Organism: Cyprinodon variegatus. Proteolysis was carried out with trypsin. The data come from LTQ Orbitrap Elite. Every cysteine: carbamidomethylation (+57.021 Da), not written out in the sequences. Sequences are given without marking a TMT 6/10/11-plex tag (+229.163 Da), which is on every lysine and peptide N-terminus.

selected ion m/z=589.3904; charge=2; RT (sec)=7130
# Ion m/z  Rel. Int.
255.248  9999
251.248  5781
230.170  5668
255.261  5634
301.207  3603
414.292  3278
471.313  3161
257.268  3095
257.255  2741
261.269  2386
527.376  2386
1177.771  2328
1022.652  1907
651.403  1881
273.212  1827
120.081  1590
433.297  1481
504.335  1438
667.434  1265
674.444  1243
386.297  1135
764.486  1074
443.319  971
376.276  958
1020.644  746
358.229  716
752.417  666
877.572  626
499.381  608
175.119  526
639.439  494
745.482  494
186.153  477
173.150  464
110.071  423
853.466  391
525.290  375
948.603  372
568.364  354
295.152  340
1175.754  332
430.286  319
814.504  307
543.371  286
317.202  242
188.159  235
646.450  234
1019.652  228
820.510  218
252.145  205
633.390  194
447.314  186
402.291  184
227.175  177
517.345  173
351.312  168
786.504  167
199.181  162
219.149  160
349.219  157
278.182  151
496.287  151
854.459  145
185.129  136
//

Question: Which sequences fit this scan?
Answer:
#1 ALLFAGK - 0.99

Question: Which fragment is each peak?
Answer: 120.081 [F immonium]; 230.170 [tag ion]; 273.212 [a1]; 301.207 [b1]; 376.276 [y1]; 386.297 [a2]; 414.292 [b2]; 433.297 [y2]; 499.381 [a3]; 504.335 [y3]; 527.376 [b3]; 633.390 [y4-H2O]; 646.450 [a4]; 651.403 [y4]; 674.444 [b4]; 745.482 [b5]; 764.486 [y5]; 877.572 [y6]; 1177.771 [parent]